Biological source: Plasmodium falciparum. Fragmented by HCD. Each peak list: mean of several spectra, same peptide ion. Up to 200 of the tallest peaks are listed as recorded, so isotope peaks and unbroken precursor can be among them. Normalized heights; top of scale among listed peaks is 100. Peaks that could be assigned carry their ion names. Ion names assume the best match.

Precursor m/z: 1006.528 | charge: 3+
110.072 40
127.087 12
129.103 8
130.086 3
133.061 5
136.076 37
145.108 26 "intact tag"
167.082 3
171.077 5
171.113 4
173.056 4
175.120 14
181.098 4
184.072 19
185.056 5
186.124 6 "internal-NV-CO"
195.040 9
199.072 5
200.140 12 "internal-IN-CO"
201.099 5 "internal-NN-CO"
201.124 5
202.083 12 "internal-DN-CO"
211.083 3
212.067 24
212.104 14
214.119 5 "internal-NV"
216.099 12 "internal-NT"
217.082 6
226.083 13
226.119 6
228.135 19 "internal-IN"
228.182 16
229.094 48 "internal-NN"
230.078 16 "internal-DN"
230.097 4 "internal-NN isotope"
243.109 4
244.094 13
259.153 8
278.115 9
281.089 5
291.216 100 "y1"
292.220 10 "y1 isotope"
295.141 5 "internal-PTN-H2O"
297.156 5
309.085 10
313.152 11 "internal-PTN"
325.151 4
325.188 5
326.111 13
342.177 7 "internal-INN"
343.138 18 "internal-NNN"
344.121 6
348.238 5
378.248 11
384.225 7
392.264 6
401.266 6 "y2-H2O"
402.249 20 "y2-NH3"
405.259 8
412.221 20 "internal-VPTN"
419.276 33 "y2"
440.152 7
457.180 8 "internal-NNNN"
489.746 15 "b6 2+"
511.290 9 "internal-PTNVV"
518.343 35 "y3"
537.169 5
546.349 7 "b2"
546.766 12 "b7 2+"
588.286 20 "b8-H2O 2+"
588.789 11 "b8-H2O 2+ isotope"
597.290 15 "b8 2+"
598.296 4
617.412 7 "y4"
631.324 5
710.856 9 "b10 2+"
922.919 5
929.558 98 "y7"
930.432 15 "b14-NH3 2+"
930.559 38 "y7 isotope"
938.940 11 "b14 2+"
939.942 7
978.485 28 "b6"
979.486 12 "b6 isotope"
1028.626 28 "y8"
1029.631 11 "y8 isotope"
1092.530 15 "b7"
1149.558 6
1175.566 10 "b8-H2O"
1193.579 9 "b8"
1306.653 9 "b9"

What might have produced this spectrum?
(itraq4)-K(itraq4)EEGMDNTINNNNNIVPTNVVQK(itraq4) - 0.99

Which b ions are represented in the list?
b2, b6, b7, b8, b9, b10 and b14.